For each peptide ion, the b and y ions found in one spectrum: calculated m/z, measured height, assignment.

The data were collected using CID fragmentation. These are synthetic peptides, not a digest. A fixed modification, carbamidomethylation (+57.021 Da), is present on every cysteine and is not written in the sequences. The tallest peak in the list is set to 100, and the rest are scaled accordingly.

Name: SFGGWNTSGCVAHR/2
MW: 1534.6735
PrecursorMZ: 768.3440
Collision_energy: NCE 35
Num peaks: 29
235.108 2 b2
312.178 17 y2
349.151 2 b4
383.215 29 y3
444.211 1 y8 2+
482.283 14 y4
501.233 7 y9 2+
535.230 10 b5
594.272 16 y10 2+
622.783 22 y11 2+
642.314 41 y5
649.273 8 b6
651.294 96 y12 2+
681.288 1 b13 2+
699.336 56 y6
724.828 13 y13 2+
750.321 37 b7
786.368 82 y7
837.353 3 b8
887.415 75 y8
894.374 2 b9
1001.458 100 y9
1054.405 2 b10
1153.473 5 b11
1187.537 9 y10
1224.510 5 b12
1244.559 4 y11
1301.580 12 y12
1361.569 23 b13

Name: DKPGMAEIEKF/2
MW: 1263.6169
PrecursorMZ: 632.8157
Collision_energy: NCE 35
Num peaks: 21
244.129 6 b2
294.181 5 y2
341.182 1 b3
423.224 3 y3
462.728 1 y8 2+
486.229 4 b9 2+
511.255 32 y9 2+
529.244 4 b5
536.308 19 y4
550.276 42 b10 2+
575.302 35 y10 2+
600.281 8 b6
665.350 3 y5
729.324 8 b7
736.388 8 y6
842.408 10 b8
867.428 3 y7
924.450 6 y8
971.450 23 b9
1021.502 100 y9
1099.545 7 b10

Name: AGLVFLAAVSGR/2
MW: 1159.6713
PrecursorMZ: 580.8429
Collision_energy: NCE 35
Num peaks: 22
175.119 6 y1
232.140 53 y2
242.150 24 b3
319.172 92 y3
341.218 32 b4
410.737 3 y8 2+
418.241 81 y4
460.272 13 y9 2+
488.287 33 b5
489.278 100 y5
516.814 11 y10 2+
545.324 5 y11 2+
560.315 87 y6
601.371 44 b6
672.408 59 b7
673.399 64 y7
743.445 62 b8
820.468 91 y8
842.513 72 b9
919.536 14 y9
929.545 58 b10
986.567 3 b11

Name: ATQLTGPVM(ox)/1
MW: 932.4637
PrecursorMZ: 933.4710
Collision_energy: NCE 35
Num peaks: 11
362.174 60 y3
414.235 2 b4
419.196 100 y4
515.282 5 b5
520.244 81 y5
572.304 9 b6
633.328 42 y6
669.357 6 b7
761.386 21 y7
768.425 83 b8
862.434 2 y8